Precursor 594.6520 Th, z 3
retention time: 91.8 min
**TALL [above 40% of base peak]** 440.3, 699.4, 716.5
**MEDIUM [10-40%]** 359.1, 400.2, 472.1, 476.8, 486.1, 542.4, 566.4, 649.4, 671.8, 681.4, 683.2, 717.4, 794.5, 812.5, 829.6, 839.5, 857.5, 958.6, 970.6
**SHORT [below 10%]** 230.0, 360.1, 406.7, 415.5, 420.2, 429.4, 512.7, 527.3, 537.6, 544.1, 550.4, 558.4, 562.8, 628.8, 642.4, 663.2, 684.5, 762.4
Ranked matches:
* DLK[+43.0058]LENTLLDGSPAPR	30%
* [+43.0058]-DLKLENTLLDGSPAPR	10%
* something else	60%
Localization is not certain.
Measured neutral mass: 1780.934 Da
Marked peaks, taking the likeliest candidate:
440.3,y4
527.3,y5
699.4,y7
812.5,y8
406.7,y8++
400.2,b3
642.4,b5
857.5,b7
429.4,b7++
970.6,b8
486.1,b8++
542.4,b9++
628.8,b11++
671.8,b12++
566.4,y6-H2O
681.4,y7-H2O
839.5,b7-H2O
476.8,b8-H2O++

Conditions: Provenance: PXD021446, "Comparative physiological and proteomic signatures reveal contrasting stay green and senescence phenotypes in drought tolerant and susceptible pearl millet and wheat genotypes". Species listed for the study: Triticum aestivum and [Pennisetum] glaucum subsp. monodii. Recorded for this sample: extract: total protein, SDS-PAGE pre-fractionated, in-gel tryptic digest. The sample was digested using trypsin. Instrument: LTQ Orbitrap Elite; fragmentation: CID. Low-resolution MS/MS; allow 0.5 m/z on fragment masses.